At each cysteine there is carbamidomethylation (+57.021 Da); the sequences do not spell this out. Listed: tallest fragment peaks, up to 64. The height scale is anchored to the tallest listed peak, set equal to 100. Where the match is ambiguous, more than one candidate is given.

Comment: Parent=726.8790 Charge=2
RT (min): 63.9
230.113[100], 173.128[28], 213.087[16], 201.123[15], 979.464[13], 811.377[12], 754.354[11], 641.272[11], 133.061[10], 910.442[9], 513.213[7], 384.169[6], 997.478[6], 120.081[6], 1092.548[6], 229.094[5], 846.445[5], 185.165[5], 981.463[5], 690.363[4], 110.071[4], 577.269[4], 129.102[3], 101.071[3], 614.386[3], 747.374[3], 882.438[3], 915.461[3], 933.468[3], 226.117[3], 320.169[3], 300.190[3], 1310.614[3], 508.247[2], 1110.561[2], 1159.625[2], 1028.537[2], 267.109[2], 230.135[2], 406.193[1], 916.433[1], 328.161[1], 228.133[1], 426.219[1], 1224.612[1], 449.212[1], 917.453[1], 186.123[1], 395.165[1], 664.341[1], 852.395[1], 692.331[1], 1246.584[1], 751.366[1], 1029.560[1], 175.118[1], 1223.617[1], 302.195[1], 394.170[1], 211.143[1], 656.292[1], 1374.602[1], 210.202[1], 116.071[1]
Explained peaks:
m/z 133.06: y1 +N
m/z 230.11: y2 +P
m/z 384.17: b3 +M(ox)VH
m/z 513.21: b4 +E
m/z 641.27: b5 +Q
m/z 754.35: b6 +L
m/z 811.38: b7 +G
m/z 406.19: b7²⁺
m/z 910.44: b8 +V
m/z 997.48: b9 +S
m/z 1110.56: b10 +L
m/z 213.09: y2-NH3
m/z 320.17: b3-CH4SO
m/z 449.21: b4-CH4SO
m/z 577.27: b5-CH4SO
m/z 747.37: b7-CH4SO
m/z 846.45: b8-CH4SO
m/z 979.46: b9-H2O
m/z 1092.55: b10-H2O
m/z 173.13: internal SL-CO
m/z 201.12: internal SL
m/z 211.14: internal IP
m/z 267.11: internal HE
m/z 300.19: internal VSL
m/z 395.17: internal HEQ
m/z 101.07: immonium Q
m/z 110.07: immonium H
Sequence: M(ox)VHEQLGVSLIPN
P(correct): 0.99
Mods: oxidation on M1
Molecular formula: C63H105N17O20S
Theoretical neutral mass: 1451.7443 Da
Intensity explained: 78%
Precursor neutral mass: 1451.743 Da
Order not shown by the fragments: M1-H3

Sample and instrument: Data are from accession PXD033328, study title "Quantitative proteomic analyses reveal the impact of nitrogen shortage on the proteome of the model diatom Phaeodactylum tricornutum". Species: Phaeodactylum tricornutum. Cleavage enzyme: trypsin. MS instrument: Q Exactive HF | fragmentation: HCD.